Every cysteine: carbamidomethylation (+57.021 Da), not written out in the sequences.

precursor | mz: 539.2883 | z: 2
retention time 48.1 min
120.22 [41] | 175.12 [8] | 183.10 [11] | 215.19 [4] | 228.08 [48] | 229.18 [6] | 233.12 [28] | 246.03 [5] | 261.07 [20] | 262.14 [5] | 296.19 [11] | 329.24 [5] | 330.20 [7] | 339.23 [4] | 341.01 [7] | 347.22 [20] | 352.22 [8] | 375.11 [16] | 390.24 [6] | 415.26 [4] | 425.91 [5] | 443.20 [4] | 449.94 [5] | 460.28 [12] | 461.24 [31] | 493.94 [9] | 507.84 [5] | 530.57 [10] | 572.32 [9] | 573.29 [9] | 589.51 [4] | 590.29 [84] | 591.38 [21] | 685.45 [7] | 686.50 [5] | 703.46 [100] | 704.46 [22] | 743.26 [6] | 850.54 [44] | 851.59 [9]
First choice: GGLFLENTAR [99%]
Modifications: none | Chemical formula: C47H76N14O15 | Theoretical neutral mass: 1076.5615 Da | Precursor error: +0.5 ppm | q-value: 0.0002 | Precursor neutral mass: 1076.562 Da | Order not fixed by the main ion series: G1-L3
Assignments: 703.46 is y6, 590.29 is y5, 228.08 is b3, 850.54 is y7, 120.22 is imm. F, 461.24 is y4, 704.46 is y6 isotope, 591.38 is y5 isotope, 347.22 is y3, 375.11 is b4, 460.28 is a5, 530.57 is p-H2O²⁺, 851.59 is y7 isotope, 572.32 is y5-H2O, 175.12 is y1, 352.22 is y6²⁺, 685.45 is y6-H2O, 330.20 is y3-NH3, 246.03 is y2, 425.91 is y7²⁺, 329.24 is y3-H2O, 443.20 is y4-H2O

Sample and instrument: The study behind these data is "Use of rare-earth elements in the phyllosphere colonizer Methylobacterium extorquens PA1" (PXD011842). Sampled organism(s): Methylorubrum extorquens PA1. The sample: strain: PA1; material: bacterial cells; setting: in planta (Arabidopsis thaliana phyllosphere). Digested with trypsin. Mass spectrometer: Orbitrap Fusion. Fragmentation method: HCD. Low-resolution MS/MS; allow 0.5 m/z on fragment masses.